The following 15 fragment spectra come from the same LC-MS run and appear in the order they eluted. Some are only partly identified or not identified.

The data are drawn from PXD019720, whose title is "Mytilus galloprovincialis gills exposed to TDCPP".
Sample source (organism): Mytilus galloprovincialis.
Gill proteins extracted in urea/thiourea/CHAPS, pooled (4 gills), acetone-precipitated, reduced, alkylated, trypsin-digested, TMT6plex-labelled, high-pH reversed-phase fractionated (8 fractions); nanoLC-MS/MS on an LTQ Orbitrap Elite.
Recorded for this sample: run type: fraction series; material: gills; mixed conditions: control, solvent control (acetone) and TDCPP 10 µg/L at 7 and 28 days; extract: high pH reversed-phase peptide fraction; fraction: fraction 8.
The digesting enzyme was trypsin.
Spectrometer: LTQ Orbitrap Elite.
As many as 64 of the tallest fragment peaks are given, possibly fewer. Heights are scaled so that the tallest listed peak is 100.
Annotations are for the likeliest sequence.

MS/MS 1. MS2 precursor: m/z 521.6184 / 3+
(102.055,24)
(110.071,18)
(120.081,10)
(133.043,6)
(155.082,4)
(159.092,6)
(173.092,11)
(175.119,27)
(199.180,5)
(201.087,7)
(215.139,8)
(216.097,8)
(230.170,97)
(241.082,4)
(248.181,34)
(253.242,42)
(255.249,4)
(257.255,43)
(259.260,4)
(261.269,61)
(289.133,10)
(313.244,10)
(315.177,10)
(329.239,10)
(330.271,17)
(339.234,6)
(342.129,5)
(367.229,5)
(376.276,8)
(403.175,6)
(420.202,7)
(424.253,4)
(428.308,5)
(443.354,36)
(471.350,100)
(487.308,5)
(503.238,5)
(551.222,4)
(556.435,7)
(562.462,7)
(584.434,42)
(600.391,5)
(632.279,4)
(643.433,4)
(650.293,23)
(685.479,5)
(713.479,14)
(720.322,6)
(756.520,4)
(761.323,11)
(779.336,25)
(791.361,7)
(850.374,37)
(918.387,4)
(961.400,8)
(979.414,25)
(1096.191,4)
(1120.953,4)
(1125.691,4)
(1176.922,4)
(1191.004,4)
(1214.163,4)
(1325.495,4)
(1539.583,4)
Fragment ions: 175.119 = y1, 420.202 = y3, 650.293 = y5, 779.336 = y6, 850.374 = y7, 979.414 = y8, 471.350 = b2, 584.434 = b3, 713.479 = b4, 289.133 = y2-NH3, 403.175 = y3-NH3, 503.238 = y4-H2O, 632.279 = y5-H2O, 761.323 = y6-H2O, 961.400 = y8-H2O, 330.271 = a1, 443.354 = a2, 556.435 = a3, 685.479 = a4, 173.092 = internal EA-CO, 201.087 = internal EA, 216.097 = internal TN, 102.055 = imm E, 230.170 = tag ion
Matches:
  K[+229.1629]LLEAEETNMR (98%)
Molecular formula: C63[13C]4H116N17[15N]O22S
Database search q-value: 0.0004

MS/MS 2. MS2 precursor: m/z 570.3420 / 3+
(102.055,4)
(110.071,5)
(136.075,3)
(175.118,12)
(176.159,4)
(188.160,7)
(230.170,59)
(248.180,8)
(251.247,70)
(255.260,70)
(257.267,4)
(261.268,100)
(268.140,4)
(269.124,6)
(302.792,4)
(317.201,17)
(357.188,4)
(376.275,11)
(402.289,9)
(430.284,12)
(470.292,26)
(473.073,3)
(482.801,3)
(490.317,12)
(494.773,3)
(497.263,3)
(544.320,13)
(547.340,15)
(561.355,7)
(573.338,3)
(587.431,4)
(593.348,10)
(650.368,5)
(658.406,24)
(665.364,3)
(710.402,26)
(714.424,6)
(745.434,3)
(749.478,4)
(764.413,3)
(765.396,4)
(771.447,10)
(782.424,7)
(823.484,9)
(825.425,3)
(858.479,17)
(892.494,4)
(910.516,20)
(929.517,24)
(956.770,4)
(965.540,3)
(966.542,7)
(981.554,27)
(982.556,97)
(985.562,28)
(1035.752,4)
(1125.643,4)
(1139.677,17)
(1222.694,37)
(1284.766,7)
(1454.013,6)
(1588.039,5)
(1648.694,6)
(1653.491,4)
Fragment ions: 175.118 = y1, 544.320 = y5, 714.424 = y7, 771.447 = y8, 858.479 = y9, 929.517 = y10, 1125.643 = y12, 357.188 = y3-NH3, 470.292 = b2-NH3, 230.170 = tag ion
Matches:
  [+229.1629]-TRPPVASGAVGLAQR (90%)
Molecular formula: C71[13C]4H130N23[15N]O21
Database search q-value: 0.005
Protein's organism: Mytilus galloprovincialis

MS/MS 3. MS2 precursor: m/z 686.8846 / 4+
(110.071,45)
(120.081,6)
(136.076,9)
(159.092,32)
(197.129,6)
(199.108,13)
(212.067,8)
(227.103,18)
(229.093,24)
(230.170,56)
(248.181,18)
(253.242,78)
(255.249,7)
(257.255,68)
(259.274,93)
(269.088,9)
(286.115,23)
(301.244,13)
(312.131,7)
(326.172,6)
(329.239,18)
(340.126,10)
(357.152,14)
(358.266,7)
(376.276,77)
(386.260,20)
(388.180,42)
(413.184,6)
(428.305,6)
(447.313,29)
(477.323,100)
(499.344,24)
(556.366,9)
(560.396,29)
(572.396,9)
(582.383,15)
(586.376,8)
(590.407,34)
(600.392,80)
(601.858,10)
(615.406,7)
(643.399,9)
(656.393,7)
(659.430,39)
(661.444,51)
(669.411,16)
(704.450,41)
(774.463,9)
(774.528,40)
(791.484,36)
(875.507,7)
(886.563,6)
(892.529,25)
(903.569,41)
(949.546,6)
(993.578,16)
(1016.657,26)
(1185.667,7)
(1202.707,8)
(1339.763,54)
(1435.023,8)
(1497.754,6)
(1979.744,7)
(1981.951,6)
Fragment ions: 376.276 = y1, 477.323 = y2, 590.407 = y3, 704.450 = y4, 791.484 = y5, 892.529 = y6, 993.578 = y7, 329.239 = b1, 428.305 = b2, 586.376 = b4, 1202.707 = b9, 601.858 = b9^2, 1339.763 = b10, 358.266 = y1-H2O, 572.396 = y3-H2O, 774.463 = y5-NH3, 875.507 = y6-NH3, 301.244 = a1, 413.184 = internal PEW, 110.071 = imm H, 120.081 = imm F, 159.092 = imm W, 230.170 = tag ion
Matches:
  [+229.1629]-VVTGPTR[+14.0157]FTHPEWTTSNLTK[+229.1629] (25%)
  another sequence or form (75%)

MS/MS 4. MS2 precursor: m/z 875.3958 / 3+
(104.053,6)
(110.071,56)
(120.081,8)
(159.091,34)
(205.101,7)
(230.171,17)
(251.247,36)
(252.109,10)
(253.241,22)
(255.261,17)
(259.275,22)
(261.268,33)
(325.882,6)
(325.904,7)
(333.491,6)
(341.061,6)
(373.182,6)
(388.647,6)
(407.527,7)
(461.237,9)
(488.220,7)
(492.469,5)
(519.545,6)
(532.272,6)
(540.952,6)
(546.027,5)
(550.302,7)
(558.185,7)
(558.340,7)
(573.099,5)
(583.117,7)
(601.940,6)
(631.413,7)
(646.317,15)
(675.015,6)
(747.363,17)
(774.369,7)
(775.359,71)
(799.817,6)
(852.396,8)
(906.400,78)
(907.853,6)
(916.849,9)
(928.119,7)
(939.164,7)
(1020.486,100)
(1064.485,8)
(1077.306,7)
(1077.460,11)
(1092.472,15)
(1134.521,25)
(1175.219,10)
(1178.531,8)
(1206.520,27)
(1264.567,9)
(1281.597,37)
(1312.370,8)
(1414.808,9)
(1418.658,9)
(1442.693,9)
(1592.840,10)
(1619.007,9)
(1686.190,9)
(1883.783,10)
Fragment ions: 852.396 = y7, 1020.486 = y9, 1134.521 = y10, 1281.597 = y11, 1418.658 = y12, 461.237 = b2, 532.272 = b3, 646.317 = b4, 775.359 = b5, 906.400 = b6, 1092.472 = b7, 1206.520 = b8, 373.182 = y3-NH3, 1264.567 = y11-NH3, 747.363 = a5, 1064.485 = a7, 1178.531 = a8, 252.109 = internal NH, 104.053 = imm M, 110.071 = imm H, 120.081 = imm F, 159.091 = imm W, 230.171 = tag ion
Matches:
  [+229.1629]-AC[+57.0215]ANEMWNHFNS[-18.0106]VNNSFNTR (85%)
  another sequence or form (15%)
Molecular formula: C109[13C]4H163N34[15N]O34S2
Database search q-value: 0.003
Protein's organism: Mytilus galloprovincialis

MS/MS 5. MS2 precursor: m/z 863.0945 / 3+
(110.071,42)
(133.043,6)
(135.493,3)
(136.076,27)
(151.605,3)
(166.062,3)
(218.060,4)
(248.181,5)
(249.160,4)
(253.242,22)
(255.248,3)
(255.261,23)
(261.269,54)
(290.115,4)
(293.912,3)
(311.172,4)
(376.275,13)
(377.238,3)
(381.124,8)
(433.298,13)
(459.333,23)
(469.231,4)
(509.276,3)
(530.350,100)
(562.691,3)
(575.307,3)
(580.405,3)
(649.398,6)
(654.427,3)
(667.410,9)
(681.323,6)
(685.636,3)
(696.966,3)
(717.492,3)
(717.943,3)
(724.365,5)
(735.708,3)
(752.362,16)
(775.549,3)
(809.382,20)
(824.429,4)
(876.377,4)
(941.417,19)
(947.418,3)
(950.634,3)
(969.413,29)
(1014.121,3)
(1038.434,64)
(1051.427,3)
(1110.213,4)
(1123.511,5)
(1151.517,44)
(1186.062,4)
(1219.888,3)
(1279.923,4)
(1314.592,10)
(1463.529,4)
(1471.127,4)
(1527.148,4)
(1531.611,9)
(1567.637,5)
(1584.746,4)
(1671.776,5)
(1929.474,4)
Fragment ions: 376.275 = y1, 433.298 = y2, 530.350 = y3, 667.410 = y4, 377.238 = b1, 681.323 = b4, 752.362 = b5, 809.382 = b6, 969.413 = b7, 1038.434 = b8, 1151.517 = b9, 1314.592 = b10, 649.398 = y4-H2O, 509.276 = a2, 724.365 = a5, 941.417 = a7, 218.060 = internal C[+57.0215]G, 381.124 = internal YGC[+57.0215], 110.071 = imm H, 133.043 = imm C(cam), 136.076 = imm Y
Matches:
  [+229.1629]-FC[+57.0215]GSAGC[+57.0215]S[-18.0106]LYGC[+57.0215]YLLHPGK[+229.1629] (90%)
Molecular formula: C110[13C]8H177N27[15N]2O30S3
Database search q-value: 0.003

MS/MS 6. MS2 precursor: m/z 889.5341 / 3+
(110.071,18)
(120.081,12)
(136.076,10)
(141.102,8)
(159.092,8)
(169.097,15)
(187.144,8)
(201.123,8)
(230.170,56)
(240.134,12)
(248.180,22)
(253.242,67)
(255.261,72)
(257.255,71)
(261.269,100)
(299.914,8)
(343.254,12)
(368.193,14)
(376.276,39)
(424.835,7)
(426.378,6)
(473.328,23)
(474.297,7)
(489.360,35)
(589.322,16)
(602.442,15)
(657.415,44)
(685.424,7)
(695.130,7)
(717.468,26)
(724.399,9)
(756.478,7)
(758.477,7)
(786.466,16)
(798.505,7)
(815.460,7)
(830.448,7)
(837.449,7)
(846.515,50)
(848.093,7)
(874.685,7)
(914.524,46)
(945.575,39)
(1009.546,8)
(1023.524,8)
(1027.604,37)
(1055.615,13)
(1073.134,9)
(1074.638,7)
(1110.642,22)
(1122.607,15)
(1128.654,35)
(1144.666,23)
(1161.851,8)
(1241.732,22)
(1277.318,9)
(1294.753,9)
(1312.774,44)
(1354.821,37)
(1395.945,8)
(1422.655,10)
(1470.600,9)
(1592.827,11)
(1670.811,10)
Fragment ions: 376.276 = y1, 489.360 = y2, 602.442 = y3, 717.468 = y4, 846.515 = y5, 945.575 = y6, 1144.666 = y8, 1312.774 = y10, 685.424 = b4, 786.466 = b5, 914.524 = b6, 1027.604 = b7, 1128.654 = b8, 1241.732 = b9, 1354.821 = b10, 1055.615 = y7-H2O, 1294.753 = y10-H2O, 1110.642 = b8-H2O, 240.134 = internal PAA, 368.193 = internal PAAQ, 230.170 = tag ion
Matches:
  VNNK[+229.1629]TQITILPAAQVEDLIK[+229.1629] (99%)
Molecular formula: C114[13C]8H210N28[15N]2O35
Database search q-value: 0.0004

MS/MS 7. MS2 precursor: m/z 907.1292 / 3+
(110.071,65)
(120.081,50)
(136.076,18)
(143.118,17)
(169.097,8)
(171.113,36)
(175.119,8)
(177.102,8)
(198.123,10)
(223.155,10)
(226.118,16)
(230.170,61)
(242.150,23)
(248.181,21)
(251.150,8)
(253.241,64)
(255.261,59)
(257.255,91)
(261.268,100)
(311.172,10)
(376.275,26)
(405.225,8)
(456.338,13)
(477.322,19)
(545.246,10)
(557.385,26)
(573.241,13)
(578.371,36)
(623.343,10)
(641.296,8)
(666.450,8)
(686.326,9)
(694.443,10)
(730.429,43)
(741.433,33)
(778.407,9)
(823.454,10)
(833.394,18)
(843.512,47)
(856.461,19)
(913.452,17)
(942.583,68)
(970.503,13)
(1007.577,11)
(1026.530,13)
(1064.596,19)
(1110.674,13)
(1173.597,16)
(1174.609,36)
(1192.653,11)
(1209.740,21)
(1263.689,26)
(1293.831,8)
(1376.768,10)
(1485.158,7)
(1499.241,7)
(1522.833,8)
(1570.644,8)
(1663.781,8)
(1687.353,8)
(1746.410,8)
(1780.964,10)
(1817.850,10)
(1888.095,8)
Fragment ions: 376.275 = y1, 477.322 = y2, 578.371 = y3, 741.433 = y4, 856.461 = y5, 970.503 = y6, 171.113 = b2, 242.150 = b3, 913.452 = b9, 1026.530 = b10, 1173.597 = b11, 143.118 = a2, 110.071 = imm H, 120.081 = imm F, 136.076 = imm Y, 230.170 = tag ion
Matches:
  VAAVSFSNHLFPQFGFNDYTTK[+229.1629] (99%)
Molecular formula: C125[13C]4H184N29[15N]O35
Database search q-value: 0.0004
Protein's organism: Mytilus galloprovincialis

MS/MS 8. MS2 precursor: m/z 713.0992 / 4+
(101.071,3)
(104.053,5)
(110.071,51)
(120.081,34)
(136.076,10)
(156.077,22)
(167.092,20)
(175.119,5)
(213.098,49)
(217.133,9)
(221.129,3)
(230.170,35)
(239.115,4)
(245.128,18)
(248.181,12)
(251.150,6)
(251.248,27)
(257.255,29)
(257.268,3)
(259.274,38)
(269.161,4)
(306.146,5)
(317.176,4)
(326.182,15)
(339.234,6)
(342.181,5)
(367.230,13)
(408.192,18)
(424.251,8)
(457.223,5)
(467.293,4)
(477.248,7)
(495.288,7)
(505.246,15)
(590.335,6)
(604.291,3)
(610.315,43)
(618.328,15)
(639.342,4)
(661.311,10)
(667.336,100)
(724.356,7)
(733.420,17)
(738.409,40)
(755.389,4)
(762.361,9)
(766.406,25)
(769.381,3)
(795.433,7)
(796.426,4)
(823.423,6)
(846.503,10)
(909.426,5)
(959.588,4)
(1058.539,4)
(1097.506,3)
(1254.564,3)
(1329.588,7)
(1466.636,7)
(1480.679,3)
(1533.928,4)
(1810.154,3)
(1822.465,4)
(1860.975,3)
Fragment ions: 213.098 = y1, 326.182 = y2, 457.223 = y3, 604.291 = y4, 661.311 = y5, 762.361 = y6, 909.426 = y7, 1097.506 = y9, 1329.588 = y11, 367.230 = b1, 424.251 = b2, 495.288 = b3, 610.315 = b4, 667.336 = b5, 766.406 = b6, 339.234 = a1, 467.293 = a3, 639.342 = a5, 738.409 = a6, 217.133 = internal PF-CO, 239.115 = internal HT, 245.128 = internal PF, 251.150 = internal IH, 306.146 = internal FTG, 342.181 = internal PPF, 408.192 = internal PFY, 505.246 = internal PPFY, 618.328 = internal PPFYI, 755.389 = internal PPFYIH, 104.053 = imm M, 110.071 = imm H, 120.081 = imm F, 136.076 = imm Y, 230.170 = tag ion
Matches:
  [+229.1629]-HGADGVPPFYIHTMSTFTGFMLH[+57.0215] (70%)
  another sequence or form (30%)

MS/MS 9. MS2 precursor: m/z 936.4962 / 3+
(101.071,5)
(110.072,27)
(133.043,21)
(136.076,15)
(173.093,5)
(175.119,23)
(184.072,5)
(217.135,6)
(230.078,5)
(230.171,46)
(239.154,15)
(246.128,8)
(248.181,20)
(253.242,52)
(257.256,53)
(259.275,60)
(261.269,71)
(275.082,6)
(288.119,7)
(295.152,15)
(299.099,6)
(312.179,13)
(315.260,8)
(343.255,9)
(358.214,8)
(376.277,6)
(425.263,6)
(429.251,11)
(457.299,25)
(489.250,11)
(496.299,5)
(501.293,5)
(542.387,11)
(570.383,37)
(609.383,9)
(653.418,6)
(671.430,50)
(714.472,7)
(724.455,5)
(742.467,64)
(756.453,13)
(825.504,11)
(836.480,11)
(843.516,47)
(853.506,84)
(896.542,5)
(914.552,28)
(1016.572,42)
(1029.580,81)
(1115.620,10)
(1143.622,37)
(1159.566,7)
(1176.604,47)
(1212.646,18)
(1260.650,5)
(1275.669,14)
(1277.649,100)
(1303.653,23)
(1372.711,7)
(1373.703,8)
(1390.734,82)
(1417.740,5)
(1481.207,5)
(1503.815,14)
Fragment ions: 175.119 = y1, 312.179 = y2, 425.263 = y3, 496.299 = y4, 609.383 = y5, 756.453 = y6, 853.506 = y7, 1016.572 = y8, 1176.604 = y9, 1277.649 = y10, 1390.734 = y11, 1503.815 = y12, 343.255 = b1, 457.299 = b2, 570.383 = b3, 671.430 = b4, 742.467 = b5, 843.516 = b6, 914.552 = b7, 1029.580 = b8, 1143.622 = b9, 1303.653 = b10, 295.152 = y2-NH3, 836.480 = y7-NH3, 1159.566 = y9-NH3, 1372.711 = y11-H2O, 1373.703 = y11-NH3, 653.418 = b4-H2O, 724.455 = b5-H2O, 825.504 = b6-H2O, 896.542 = b7-H2O, 315.260 = a1, 542.387 = a3, 714.472 = a5, 173.093 = internal TA, 230.078 = internal DN, 275.082 = internal NC[+57.0215], 288.119 = internal TAD, 358.214 = internal PFL, 429.251 = internal PFLA, 110.072 = imm H, 133.043 = imm C(cam), 136.076 = imm Y, 230.171 = tag ion
Matches:
  [+229.1629]-LNITATADNC[+57.0215]LLTC[+57.0215]YPFLAIHR picked at isotope +1 (99%)
Molecular formula: C122[13C]4H201N32[15N]O35S2
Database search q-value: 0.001
Protein's organism: Mytilus galloprovincialis

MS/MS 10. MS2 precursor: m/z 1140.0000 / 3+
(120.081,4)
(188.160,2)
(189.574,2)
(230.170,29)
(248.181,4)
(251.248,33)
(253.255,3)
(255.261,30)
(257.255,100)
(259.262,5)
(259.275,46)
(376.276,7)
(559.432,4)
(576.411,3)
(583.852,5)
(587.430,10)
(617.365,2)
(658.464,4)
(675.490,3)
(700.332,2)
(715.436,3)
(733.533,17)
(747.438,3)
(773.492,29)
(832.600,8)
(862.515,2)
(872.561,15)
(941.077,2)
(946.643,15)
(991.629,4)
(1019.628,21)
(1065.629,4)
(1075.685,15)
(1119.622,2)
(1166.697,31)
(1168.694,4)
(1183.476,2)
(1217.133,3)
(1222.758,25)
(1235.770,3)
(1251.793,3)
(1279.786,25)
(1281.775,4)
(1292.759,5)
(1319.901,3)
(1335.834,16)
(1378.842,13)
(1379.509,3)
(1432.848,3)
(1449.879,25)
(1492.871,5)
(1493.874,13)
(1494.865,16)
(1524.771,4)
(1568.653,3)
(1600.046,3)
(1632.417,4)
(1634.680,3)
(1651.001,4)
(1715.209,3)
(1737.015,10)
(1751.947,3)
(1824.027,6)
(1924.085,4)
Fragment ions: none
Matches: unidentified

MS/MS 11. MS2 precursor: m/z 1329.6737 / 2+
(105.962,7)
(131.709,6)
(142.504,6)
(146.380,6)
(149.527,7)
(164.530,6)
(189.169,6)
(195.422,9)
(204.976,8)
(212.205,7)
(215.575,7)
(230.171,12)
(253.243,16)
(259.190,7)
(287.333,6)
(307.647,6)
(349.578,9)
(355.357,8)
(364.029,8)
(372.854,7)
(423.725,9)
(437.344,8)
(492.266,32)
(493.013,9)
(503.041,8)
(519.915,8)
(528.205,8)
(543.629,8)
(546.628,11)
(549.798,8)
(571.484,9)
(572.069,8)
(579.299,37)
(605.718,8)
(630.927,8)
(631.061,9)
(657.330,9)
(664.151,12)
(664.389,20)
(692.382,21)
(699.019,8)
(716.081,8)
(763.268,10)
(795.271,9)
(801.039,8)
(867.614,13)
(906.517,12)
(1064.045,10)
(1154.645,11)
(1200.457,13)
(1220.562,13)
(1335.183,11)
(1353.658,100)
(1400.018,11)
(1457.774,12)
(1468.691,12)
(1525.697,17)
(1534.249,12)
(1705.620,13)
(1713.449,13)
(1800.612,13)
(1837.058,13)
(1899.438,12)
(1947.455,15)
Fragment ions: 1353.658 = y13, 1468.691 = y14, 1525.697 = y15, 492.266 = b2, 579.299 = b3, 692.382 = b4, 906.517 = b6, 664.389 = a4, 230.171 = tag ion
Matches:
  [+229.1629]-FDSILTNIGN[+0.9840]GYNANSGVFTAPR (55%)
  another sequence or form (45%)

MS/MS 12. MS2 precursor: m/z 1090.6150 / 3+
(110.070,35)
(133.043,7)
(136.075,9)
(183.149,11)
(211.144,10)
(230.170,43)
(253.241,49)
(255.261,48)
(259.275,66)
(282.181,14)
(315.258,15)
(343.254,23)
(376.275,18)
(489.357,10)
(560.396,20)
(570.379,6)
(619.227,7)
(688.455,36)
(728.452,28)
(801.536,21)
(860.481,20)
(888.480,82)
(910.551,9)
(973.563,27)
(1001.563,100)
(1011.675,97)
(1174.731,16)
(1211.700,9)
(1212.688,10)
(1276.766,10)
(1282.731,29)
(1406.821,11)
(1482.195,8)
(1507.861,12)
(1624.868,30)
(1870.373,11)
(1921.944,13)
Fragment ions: 376.275 = y1, 489.357 = y2, 560.396 = y3, 688.455 = y4, 801.536 = y5, 1011.675 = y7, 1174.731 = y8, 1406.821 = y10, 1507.861 = y11, 343.254 = b1, 570.379 = b3, 728.452 = b5, 888.480 = b6, 1001.563 = b7, 1211.700 = b9, 1282.731 = b10, 315.258 = a1, 860.481 = a6, 973.563 = a7, 183.149 = internal IP-CO, 211.144 = internal IP, 282.181 = internal PLA, 110.070 = imm H, 133.043 = imm C(cam), 136.075 = imm Y, 230.170 = tag ion
Matches:
  [+229.1629]-IINTGC[+57.0215]IPLALGGDHTMTYPILQAIK[+229.1629] picked at isotope +1 (99%)
Molecular formula: C142[13C]8H248N34[15N]2O40S2
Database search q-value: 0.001
Protein's organism: Mytilus galloprovincialis

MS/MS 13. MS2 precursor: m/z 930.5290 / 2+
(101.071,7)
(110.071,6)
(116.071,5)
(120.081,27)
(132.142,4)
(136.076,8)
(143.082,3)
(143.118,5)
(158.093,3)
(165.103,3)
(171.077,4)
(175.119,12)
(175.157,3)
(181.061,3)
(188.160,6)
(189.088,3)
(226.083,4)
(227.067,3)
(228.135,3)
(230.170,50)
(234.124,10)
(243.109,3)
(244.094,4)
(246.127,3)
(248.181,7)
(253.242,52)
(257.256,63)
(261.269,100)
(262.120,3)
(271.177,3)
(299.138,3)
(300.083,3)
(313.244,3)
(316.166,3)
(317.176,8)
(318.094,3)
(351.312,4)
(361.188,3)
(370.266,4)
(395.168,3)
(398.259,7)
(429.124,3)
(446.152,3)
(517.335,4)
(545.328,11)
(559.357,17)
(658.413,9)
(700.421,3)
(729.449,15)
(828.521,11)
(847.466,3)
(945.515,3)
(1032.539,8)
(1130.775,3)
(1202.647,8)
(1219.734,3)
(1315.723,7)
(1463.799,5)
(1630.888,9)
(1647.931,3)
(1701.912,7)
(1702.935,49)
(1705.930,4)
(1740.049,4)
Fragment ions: 175.119 = y1, 559.357 = y5, 1032.539 = y9, 1202.647 = y11, 398.259 = b2, 545.328 = b3, 658.413 = b4, 729.449 = b5, 828.521 = b6, 158.093 = y1-NH3, 271.177 = y2-NH3, 370.266 = a2, 517.335 = a3, 120.081 = imm F, 230.170 = tag ion
Matches:
  [+229.1629]-PAFLAVWTADTVALR (99%)
Molecular formula: C85[13C]4H139N20[15N]O22
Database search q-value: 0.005

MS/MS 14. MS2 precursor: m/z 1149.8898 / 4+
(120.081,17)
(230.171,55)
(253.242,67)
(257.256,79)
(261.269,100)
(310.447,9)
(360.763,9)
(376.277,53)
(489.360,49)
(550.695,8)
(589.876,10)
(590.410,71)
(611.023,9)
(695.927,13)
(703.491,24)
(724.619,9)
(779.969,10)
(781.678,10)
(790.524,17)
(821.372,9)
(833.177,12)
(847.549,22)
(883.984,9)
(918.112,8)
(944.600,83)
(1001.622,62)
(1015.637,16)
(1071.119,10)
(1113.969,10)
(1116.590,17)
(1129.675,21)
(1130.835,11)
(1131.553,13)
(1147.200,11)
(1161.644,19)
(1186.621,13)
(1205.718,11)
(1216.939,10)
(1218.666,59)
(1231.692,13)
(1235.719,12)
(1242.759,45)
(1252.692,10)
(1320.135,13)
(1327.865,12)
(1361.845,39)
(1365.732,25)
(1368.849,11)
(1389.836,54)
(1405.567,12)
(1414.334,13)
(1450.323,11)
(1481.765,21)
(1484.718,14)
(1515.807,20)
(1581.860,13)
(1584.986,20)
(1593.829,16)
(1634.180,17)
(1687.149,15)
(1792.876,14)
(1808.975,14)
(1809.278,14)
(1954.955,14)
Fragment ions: 376.277 = y1, 489.360 = y2, 590.410 = y3, 703.491 = y4, 790.524 = y5, 847.549 = y6, 944.600 = y7, 1001.622 = y8, 1161.644 = y9, 1218.666 = y10, 1365.732 = y11, 1593.829 = y13, 1015.637 = b4, 1129.675 = b5, 1242.759 = b6, 1389.836 = b7, 120.081 = imm F, 230.171 = tag ion
Matches:
  [+229.1629]-WIK[+229.1629]ENLFPVGYK[+229.1629]EPDAITNVLDFGC[+57.0215]GPGSLTIK[+229.1629] picked at isotope +1 (90%)
  [+229.1629]-WIK[+229.1629]ENLFPVGYK[+229.1629]EPDAITN[+0.9840]VLDFGC[+57.0215]GPGSLTIK[+229.1629] (5%)
Molecular formula: C202[13C]16H340N44[15N]4O57S
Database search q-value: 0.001
Protein's organism: Mytilus galloprovincialis

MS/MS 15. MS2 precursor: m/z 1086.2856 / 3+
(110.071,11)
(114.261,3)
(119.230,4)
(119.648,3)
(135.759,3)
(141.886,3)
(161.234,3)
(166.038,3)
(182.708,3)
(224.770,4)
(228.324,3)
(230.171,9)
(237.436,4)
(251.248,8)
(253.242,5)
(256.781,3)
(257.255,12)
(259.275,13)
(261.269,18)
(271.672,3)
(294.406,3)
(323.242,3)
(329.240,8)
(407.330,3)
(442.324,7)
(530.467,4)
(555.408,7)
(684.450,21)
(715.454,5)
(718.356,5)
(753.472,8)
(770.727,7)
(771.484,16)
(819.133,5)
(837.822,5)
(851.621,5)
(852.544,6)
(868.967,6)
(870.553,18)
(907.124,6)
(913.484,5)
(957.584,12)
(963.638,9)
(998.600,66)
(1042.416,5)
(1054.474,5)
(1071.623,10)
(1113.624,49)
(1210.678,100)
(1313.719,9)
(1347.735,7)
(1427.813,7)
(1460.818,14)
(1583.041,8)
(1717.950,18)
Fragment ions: 998.600 = y9, 1113.624 = y10, 1210.678 = y11, 1347.735 = y12, 1460.818 = y13, 1717.950 = y16, 329.240 = b1, 442.324 = b2, 555.408 = b3, 684.450 = b4, 771.484 = b5, 870.553 = b6, 957.584 = b7, 1071.623 = b8, 1313.719 = b10, 753.472 = b5-H2O, 852.544 = b6-H2O, 110.071 = imm H, 230.171 = tag ion
Matches:
  [+229.1629]-VILESVSNQNLIGTVLHPN[+0.9840]GNIAELLLR (98%)
Molecular formula: C142[13C]4H247N38[15N]O44
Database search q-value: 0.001
Protein's organism: Mytilus galloprovincialis